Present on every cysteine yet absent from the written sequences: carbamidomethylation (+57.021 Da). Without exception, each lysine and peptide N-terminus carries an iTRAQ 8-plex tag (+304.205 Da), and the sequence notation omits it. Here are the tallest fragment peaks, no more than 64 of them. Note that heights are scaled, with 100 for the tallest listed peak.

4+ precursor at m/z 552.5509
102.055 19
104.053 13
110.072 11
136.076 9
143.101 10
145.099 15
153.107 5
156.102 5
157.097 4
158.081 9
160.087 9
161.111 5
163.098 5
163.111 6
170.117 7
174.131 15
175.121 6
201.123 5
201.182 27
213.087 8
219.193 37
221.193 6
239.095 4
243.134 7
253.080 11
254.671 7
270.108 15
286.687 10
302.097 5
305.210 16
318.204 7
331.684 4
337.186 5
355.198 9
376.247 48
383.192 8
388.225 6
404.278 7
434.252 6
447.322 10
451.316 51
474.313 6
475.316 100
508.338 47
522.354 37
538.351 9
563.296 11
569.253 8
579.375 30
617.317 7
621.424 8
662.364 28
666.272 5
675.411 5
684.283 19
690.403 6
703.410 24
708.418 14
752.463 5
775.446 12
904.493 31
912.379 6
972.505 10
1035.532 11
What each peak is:
451.32 → y1
508.34 → y2
254.67 → y2²⁺
579.38 → y3
708.42 → y4
376.25 → b1
475.32 → b2
703.41 → b4
972.51 → b7
690.40 → y4-H2O
447.32 → a2
675.41 → a4
270.11 → PDG internal
302.10 → ADD internal
383.19 → PDGL internal
569.25 → PDGLAD internal
102.06 → immonium E
104.05 → immonium M
305.21 → whole tag
Assignment: AVPMPDGLADDIEAGK, confident
Modifications: only the fixed ones
Precursor error: -0.9 ppm
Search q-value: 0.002
Observed mass: 2206.174 Da
Order not shown by the fragments: P3-M4, P5-G7, L8-I12

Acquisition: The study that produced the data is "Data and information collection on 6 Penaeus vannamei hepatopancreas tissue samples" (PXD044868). Derived from Penaeus vannamei. Recorded for this sample: material: hepatopancreas; treatment: white spot syndrome virus infection; time: 12 h post infection. Proteolysis: trypsin. Analysis was carried out on Q Exactive HF.